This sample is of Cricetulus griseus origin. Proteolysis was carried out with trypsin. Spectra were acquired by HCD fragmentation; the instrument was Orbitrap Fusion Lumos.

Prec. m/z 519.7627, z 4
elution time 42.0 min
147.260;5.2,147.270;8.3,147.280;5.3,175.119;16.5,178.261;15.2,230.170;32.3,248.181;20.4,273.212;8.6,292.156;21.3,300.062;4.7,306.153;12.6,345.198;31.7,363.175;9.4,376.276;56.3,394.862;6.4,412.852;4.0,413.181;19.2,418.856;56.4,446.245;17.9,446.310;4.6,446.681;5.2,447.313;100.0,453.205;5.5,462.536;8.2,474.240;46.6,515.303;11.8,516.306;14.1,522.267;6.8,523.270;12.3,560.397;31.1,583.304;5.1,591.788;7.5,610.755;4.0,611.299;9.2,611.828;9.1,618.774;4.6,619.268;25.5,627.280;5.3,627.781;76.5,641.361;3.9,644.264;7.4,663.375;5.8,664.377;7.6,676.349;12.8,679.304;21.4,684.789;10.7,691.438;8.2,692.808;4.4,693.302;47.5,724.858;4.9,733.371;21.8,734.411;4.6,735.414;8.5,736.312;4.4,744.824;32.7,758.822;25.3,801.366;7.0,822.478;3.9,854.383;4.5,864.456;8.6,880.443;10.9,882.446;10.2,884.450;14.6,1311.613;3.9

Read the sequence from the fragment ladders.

Precursor (4+) at m/z 519.7627: neutral mass 2075.022 Da.

y series, C-terminal residue first, counted from water plus a proton (19.018):
y1 376.276: +357.258 = K(+229.16)
y2 447.313: +71.037 = A
y3 560.397: +113.084 = L/I
y4 691.438: +131.041 = M
y5 822.478: +131.040 = M
The gap from the last y ion to the whole peptide (MH+) is 1253.55, which corresponds to a gap that this step does not resolve

b series, read from the N-terminus, beginning at a proton (1.007):
b1 345.198: +344.191 = D with the terminal +229.16
b2 474.240: +129.042 = E
b3 611.299: +137.059 = H
b5 854.383: +243.084 = possibly D + Q, or E + N, or G + W

Joining the ladders at b 854.383 and y 822.478: 400.18 = a gap that this step does not resolve

Putting the steps together: [TMT6plex]-DEH(243.084 Da)(400.18 Da)MMLAK[TMT6plex]. This is not a full sequence. Leu and Ile weigh the same, so both are written L.

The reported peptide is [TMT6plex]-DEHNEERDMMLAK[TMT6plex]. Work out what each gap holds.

Gap 243.084 -> NE (243.086)
Gap 400.18 -> ERD (400.171)
Its calculated mass is 2075.018 Da, and the precursor gives 2075.022.

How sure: secure
Assigned peaks: 376.28 [y1] | 447.31 [y2] | 560.40 [y3] | 691.44 [y4] | 822.48 [y5] | 611.83 [y8++] | 676.35 [y9++] | 733.37 [y10++] | 345.20 [b1] | 474.24 [b2] | 611.30 [b3] | 306.15 [b3++] | 363.18 [b4++] | 854.38 [b5] | 627.78 [b8++] | 418.86 [b8+++] | 693.30 [b9++] | 462.54 [b9+++] | 758.82 [b10++] | 724.86 [y10-NH3++] | 618.77 [b8-H2O++] | 619.27 [b8-NH3++] | 684.79 [b9-NH3++] | 446.25 [a2] | 583.30 [a3] | 230.17 [cleaved tag]